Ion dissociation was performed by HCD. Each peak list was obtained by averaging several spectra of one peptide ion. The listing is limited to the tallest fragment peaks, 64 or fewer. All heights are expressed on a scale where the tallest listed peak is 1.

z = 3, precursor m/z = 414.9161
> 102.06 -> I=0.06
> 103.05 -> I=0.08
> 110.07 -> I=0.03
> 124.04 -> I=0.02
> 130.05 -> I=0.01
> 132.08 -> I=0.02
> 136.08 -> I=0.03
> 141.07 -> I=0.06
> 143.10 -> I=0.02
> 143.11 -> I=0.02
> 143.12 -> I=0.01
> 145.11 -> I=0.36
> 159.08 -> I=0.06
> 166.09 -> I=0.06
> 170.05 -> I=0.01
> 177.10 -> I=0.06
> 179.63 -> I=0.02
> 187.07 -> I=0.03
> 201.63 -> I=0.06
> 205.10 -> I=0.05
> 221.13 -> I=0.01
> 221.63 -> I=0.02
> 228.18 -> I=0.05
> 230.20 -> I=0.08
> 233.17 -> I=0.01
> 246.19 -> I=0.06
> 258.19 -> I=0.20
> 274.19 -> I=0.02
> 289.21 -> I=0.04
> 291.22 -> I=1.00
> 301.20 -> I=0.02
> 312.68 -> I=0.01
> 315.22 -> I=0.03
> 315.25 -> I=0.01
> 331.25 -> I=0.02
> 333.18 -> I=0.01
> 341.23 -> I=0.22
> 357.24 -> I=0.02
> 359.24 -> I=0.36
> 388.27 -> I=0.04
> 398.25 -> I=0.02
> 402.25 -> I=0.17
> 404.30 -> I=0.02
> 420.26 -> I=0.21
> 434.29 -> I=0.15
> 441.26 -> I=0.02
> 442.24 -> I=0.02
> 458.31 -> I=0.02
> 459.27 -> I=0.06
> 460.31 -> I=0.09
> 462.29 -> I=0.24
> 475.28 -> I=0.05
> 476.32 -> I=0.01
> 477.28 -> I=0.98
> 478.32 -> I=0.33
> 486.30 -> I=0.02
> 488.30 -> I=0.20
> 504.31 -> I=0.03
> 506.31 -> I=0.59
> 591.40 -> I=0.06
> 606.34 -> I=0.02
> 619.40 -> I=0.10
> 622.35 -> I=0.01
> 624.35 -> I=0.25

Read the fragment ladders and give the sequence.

The precursor ion (m/z 414.9161, charge 3+) has a neutral mass of 1241.726 Da.

Reading the y ions from the C-terminus, with water plus a proton (19.018) as the start:
y1 291.22: +272.20 = K(+144.10)
y2 420.26: +129.04 = E
y3 477.28: +57.02 = G
y4 624.35: +147.07 = F
From the last y ion to the intact peptide (MH+): 618.38 = a gap, not read here

b series, N-terminal end first, starting from the mass of a proton (1.007):
b1 258.19: +257.18 = L/I with the terminal +144.10
b2 359.24: +101.05 = T
b3 506.31: +147.07 = F
b4 619.40: +113.09 = L/I

The matched peptide reads (itraq4)-ITFIFGEK(itraq4) and has a calculated mass of 1241.726 Da. Note that the steps do not separate L from I.

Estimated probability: 99%
Ions assigned: {"y1": 291.22, "y3": 477.28, "b3": 506.31, "b2": 359.24, "tag ion": 145.11, "a3": 478.32, "y4": 624.35, "b2-18": 341.23, "y2": 420.26, "b3-18": 488.30, "b1": 258.19, "y2-18": 402.25, "b4": 619.40, "a1": 230.20, "y2-18^2+": 201.63, "a4": 591.40, "immonium E": 102.06, "internal-GE-28": 159.08, "y3-18": 459.27, "internal-FG-28": 177.10, "internal-FG": 205.10, "internal-GE": 187.07, "y1-17": 274.19, "a2": 331.25, "y4-18": 606.34, "y4^2+": 312.68}